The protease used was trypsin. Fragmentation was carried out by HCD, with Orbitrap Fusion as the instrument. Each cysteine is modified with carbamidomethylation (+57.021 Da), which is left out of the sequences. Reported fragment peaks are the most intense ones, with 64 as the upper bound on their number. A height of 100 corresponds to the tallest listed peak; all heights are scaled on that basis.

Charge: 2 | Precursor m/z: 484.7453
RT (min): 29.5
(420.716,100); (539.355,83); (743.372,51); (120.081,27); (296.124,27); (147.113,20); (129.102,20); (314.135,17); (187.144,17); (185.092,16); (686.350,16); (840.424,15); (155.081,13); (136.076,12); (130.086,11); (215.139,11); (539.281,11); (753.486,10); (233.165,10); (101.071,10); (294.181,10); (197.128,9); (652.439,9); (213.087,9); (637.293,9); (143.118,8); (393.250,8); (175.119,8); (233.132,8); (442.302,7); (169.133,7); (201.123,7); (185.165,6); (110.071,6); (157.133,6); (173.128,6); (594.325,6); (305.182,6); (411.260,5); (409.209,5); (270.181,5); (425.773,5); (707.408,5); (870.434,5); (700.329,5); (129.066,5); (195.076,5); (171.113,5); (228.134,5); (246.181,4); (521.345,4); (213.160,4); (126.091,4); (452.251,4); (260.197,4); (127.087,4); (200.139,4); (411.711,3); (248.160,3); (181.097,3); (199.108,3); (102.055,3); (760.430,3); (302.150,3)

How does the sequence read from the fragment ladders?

With m/z 484.7453 and charge 2+, the precursor has a neutral mass of 967.476 Da.

Reading the y ions from the C-terminus, with water plus a proton (19.018) as the start:
y1 147.113: +128.095 = K
y2 248.160: +101.047 = T
y3 305.182: +57.022 = G
y4 452.251: +147.069 = F
y5 539.281: +87.030 = S
y6 686.350: +147.069 = F
y7 743.372: +57.022 = G
y8 840.424: +97.052 = P
Delta mass, final y ion to intact peptide (MH+): 128.06 = a gap that fits Q, or A + G (order open)

Reading, N- to C-terminus: [128.06 Da]PGFSFGTK (unresolved stretches are given as masses).

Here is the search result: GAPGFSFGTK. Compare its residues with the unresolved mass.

128.06 Da is GA, whose residues add up to 128.059.
Peptide mass: 967.476 Da (calculated).

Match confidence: 99%
Peak assignments:
m/z 147.113: y1
m/z 248.160: y2
m/z 305.182: y3
m/z 452.251: y4
m/z 539.281: y5
m/z 686.350: y6
m/z 743.372: y7
m/z 840.424: y8
m/z 420.716: y8 2+
m/z 129.066: b2
m/z 129.102: y1-H2O
m/z 130.086: y1-NH3
m/z 411.711: y8-H2O 2+
m/z 101.071: a2
m/z 302.150: int PGF
m/z 120.081: Imm-F